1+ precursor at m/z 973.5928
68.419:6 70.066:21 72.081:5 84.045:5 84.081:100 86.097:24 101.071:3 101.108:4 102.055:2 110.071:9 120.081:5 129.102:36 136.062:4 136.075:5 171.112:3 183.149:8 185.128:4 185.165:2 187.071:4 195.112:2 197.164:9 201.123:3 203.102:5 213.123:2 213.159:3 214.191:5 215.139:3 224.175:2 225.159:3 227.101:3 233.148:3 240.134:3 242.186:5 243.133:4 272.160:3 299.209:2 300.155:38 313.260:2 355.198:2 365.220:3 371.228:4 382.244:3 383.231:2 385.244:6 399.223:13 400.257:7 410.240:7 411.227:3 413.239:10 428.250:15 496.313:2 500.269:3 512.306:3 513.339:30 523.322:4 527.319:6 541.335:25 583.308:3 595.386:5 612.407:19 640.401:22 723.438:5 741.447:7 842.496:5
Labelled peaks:
- y2, 233.148
- b2, 242.186
- b3, 299.209
- b4, 428.250
- b5, 541.335
- b6, 640.401
- b7, 741.447
- b8, 842.496
- y2-H2O, 215.139
- b4-H2O, 410.240
- b4-NH3, 411.227
- b5-H2O, 523.322
- b7-H2O, 723.438
- a1, 101.108
- a2, 214.191
- a4, 400.257
- a5, 513.339
- a6, 612.407
- internal LGE, 300.155
- internal GEIV, 399.223
- internal LGEI, 413.239
- imm. V, 72.081
- imm. E-H2O, 84.045
- imm. K-NH3, 84.081
- imm. L/I, 86.097
- imm. E, 102.055
Assignment: KLGEIVTTI
Certainty: 99%
PTMs: none
Chemical formula: C44H80N10O14
Theoretical neutral mass: 972.5855 Da
Precursor error: -0.0 ppm
Backbone bonds with an ion: 7 of 8
Precursor neutral mass: 972.586 Da

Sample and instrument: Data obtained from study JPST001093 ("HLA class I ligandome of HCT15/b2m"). The biological material was derived from Homo sapiens. Digestion protocol: none (no protease). Instrument: Q Exactive.